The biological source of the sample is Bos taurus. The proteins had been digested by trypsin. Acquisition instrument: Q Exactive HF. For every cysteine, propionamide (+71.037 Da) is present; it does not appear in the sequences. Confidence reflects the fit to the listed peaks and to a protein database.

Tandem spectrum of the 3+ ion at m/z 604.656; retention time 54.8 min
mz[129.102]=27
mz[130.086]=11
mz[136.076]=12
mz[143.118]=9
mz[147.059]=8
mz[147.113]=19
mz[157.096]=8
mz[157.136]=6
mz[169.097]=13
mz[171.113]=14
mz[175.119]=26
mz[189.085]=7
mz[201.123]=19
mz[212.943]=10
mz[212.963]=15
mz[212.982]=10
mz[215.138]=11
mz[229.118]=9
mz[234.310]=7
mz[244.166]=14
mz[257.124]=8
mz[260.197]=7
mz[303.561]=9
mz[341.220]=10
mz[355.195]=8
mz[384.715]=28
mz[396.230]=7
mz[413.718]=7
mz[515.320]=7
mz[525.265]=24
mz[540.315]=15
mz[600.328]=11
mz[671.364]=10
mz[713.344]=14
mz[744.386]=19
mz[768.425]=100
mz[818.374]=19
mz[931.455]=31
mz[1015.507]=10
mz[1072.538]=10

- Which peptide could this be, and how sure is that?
  GLDKETCLIPAVQEPK (high)

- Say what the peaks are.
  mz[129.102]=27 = y1-H2O
mz[130.086]=11 = y1-NH3
mz[136.076]=12 = ?
mz[143.118]=9 = a2
mz[147.059]=8 = ?
mz[147.113]=19 = y1
mz[157.096]=8 = ?
mz[157.136]=6 = ?
mz[169.097]=13 = PA internal
mz[171.113]=14 = b2
mz[175.119]=26 = ?
mz[189.085]=7 = ?
mz[201.123]=19 = LD-CO internal
mz[212.943]=10 = ?
mz[212.963]=15 = ?
mz[212.982]=10 = ?
mz[215.138]=11 = ?
mz[229.118]=9 = LD internal
mz[234.310]=7 = ?
mz[244.166]=14 = y2
mz[257.124]=8 = ?
mz[260.197]=7 = ?
mz[303.561]=9 = ?
mz[341.220]=10 = ?
mz[355.195]=8 = y3-H2O
mz[384.715]=28 = y7++
mz[396.230]=7 = ?
mz[413.718]=7 = ?
mz[515.320]=7 = ?
mz[525.265]=24 = b5-H2O
mz[540.315]=15 = ?
mz[600.328]=11 = ?
mz[671.364]=10 = ?
mz[713.344]=14 = ?
mz[744.386]=19 = ?
mz[768.425]=100 = y7
mz[818.374]=19 = b7
mz[931.455]=31 = b8
mz[1015.507]=10 = ?
mz[1072.538]=10 = ?

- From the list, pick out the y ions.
  y1, y2 and y7.

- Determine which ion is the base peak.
  Ion: y7. m/z: 768.425. Corresponds to the last 7 residues (PAVQEPK), charge 1+.